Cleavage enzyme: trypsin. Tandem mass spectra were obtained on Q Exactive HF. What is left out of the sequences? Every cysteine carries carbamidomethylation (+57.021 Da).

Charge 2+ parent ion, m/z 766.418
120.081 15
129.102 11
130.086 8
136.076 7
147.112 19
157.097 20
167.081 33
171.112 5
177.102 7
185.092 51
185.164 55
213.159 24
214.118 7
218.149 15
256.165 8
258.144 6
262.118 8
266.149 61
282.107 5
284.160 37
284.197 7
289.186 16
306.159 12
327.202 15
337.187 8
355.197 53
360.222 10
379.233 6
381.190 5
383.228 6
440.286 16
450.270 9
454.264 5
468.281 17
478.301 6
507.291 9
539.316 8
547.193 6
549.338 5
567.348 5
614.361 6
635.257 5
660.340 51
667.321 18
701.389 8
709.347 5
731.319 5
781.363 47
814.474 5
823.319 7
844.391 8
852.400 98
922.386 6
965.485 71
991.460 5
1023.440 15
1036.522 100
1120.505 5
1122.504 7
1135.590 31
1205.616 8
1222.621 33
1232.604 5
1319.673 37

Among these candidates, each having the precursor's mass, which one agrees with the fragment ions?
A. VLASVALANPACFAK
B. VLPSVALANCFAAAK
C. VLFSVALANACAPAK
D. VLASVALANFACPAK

B, that is, VLPSVALANCFAAAK.

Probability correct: 99%
Ions assigned:
147.112: y1
218.149: y2
289.186: y3
360.222: y4
507.291: y5
667.321: y6
781.363: y7
852.400: y8
965.485: y9
1036.522: y10
1135.590: y11
1222.621: y12
1319.673: y13
660.340: y13^2+
213.159: b2
567.348: b6
129.102: y1-18
130.086: y1-17
379.233: b4-18
478.301: b5-18
549.338: b6-18
185.164: a2
157.097: internal-PS-28
167.081: internal-PS-18
171.112: internal-VA
185.092: internal-PS
214.118: internal-AAA
256.165: internal-ALA
258.144: internal-SVA
266.149: internal-PSV-18
284.160: internal-PSV
284.197: internal-VAL
355.197: internal-PSVA
468.281: internal-PSVAL
539.316: internal-PSVALA
120.081: imm. F
Probable second peptide in the scan: VLDDFEISPIQTR (2+, m/z 766.90): y5 614.361, y6 701.389, y7 814.474, y10 1205.616